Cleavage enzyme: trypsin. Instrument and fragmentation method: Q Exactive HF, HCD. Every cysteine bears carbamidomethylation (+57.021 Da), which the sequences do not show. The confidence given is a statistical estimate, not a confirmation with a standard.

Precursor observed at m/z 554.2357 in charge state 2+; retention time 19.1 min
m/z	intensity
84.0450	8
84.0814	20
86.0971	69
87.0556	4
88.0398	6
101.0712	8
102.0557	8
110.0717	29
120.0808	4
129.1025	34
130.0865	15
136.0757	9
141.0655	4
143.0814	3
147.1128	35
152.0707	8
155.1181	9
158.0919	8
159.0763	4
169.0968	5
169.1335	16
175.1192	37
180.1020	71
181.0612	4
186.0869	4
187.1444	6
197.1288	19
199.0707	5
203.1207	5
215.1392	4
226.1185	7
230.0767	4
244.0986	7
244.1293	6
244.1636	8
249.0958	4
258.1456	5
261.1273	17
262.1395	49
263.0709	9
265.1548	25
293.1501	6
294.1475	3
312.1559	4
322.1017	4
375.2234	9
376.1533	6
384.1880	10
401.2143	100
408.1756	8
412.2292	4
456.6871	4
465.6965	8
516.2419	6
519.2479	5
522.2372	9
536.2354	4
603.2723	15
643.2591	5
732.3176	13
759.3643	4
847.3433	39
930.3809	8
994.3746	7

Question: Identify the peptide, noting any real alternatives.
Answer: LM[+15.9949]DESDPER, 99%

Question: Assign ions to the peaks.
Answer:
mz,ion
175.1192,y1
401.2143,y3
516.2419,y4
603.2723,y5
732.3176,y6
847.3433,y7
994.3746,y8
261.1273,b2
376.1533,b3
158.0919,y1-NH3
384.1880,y3-NH3
930.3809,y8-CH4SO
197.1288,b2-CH4SO
312.1559,b3-CH4SO
643.2591,b6-CH4SO
522.2372,parent-CH4SO(2+)
84.0450,imm. E-H2O
86.0971,imm. L/I
88.0398,imm. D
102.0557,imm. E